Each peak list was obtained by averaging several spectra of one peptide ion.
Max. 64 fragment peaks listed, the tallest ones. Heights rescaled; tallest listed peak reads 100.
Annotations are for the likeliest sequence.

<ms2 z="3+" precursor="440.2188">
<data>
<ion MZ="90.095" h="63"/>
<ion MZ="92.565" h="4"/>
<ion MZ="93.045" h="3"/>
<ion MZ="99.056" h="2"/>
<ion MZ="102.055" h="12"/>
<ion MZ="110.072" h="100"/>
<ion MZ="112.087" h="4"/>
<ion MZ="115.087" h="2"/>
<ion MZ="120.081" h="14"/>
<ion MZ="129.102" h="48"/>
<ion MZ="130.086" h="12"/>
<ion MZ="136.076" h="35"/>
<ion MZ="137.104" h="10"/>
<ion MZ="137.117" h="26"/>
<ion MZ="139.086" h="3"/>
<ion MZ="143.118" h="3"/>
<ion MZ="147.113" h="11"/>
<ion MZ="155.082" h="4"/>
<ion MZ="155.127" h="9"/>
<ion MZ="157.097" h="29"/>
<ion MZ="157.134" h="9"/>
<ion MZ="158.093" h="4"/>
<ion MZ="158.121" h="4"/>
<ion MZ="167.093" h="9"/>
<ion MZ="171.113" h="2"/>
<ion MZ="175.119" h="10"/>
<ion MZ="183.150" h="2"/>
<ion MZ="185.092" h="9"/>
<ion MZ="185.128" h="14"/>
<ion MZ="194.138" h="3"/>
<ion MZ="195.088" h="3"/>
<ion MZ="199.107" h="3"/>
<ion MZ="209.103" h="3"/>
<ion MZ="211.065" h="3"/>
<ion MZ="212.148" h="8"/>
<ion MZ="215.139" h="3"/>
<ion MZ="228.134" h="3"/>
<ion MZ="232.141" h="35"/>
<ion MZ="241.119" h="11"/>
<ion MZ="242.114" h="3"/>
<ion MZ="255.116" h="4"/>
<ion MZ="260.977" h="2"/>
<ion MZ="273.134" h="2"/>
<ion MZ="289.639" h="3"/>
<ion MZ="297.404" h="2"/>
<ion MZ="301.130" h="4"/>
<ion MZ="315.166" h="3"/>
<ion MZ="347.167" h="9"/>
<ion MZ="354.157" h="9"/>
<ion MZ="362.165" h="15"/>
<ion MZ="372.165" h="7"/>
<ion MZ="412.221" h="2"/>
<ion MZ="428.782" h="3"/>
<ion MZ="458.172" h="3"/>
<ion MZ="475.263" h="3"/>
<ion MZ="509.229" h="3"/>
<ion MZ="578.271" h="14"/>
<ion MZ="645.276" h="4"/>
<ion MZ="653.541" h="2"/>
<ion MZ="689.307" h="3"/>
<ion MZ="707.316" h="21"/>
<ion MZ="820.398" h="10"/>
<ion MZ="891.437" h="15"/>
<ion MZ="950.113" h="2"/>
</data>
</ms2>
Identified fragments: 175.119: y1 | 232.141: y2 | 347.167: y3 | 475.263: y4 | 578.271: y5 | 289.639: y5^2 | 707.316: y6 | 354.157: y6^2 | 820.398: y7 | 891.437: y8 | 185.092: b2 | 158.093: y1-17 | 689.307: y6-18 | 157.097: a2 | 228.134: int. GVA | 242.114: int. PSG | 315.166: int. SGVA | 412.221: int. PSGVA | 102.055: E immonium | 112.087: R-17 immonium
Candidate: SPSGVALECKDGR
Conf.: 0.99
Next best: nothing close
Modified residues: none
Molecular formula: C53H91N17O20S
Share of listed intensity explained: 29%
Bonds covered: 9 of 12
Protein match: Cytidine deaminase (cdd, P0ABF6)
Residues: 209-221

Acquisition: This sample is of Escherichia coli origin. Frag. method: HCD.